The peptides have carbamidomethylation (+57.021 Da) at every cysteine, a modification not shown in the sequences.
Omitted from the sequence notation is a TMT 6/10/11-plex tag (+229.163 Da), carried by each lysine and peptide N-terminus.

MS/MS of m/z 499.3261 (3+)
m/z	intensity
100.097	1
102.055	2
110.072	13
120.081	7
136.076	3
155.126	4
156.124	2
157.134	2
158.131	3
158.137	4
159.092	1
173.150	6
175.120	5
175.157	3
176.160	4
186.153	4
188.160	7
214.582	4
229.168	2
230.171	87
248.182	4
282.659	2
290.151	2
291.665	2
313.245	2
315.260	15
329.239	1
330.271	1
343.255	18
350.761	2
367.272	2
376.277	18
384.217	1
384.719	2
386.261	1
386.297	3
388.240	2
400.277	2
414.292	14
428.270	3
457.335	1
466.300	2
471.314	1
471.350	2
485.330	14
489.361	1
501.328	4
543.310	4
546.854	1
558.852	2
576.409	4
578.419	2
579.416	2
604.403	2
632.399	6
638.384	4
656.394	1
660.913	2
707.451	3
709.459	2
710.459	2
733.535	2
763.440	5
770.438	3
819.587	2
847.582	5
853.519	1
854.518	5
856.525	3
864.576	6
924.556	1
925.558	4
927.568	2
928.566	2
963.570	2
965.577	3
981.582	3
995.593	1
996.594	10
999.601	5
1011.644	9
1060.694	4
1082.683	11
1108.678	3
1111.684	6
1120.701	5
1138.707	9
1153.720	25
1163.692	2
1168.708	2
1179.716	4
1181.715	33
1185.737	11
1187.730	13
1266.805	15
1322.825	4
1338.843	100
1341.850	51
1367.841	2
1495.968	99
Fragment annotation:
120.081  imm. F
230.171  intact tag
290.151  int(AAF)
315.260  a1
343.255  b1
367.272  y2^2
376.277  y1
386.297  a2
414.292  b2
457.335  a3
485.330  b3
604.403  a4
632.399  b4
733.535  y2
763.440  b5
864.576  y3
1011.644  y4
1082.683  y5
1120.701  b6
1153.720  y6
1495.968  parent
Suggested sequence: LAAFMKK
Chance of being right: 99%
Mass error: -0.0 ppm; Explained intensity: 44%; Bonds covered: 6 of 6; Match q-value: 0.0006; Observed mass: 1494.956 Da; Stretches of unproven order: none

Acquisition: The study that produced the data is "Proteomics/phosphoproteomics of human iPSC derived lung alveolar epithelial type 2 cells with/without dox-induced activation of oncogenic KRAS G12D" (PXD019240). The sample originates from Homo sapiens. Sample conditions: strain: iPSC line with NKX2-1 GFP and SFTPC tdTomato reporters; material: iPSC-derived alveolar epithelial type 2 cells; genotype: doxycycline-inducible KRAS G12D in AAVS1; extract: whole proteome; tmt mix: doxycycline vs vehicle. Digest: trypsin. The instrument used was Q Exactive HF-X. The software merged each recognised isotope cluster into one peak at charge 1.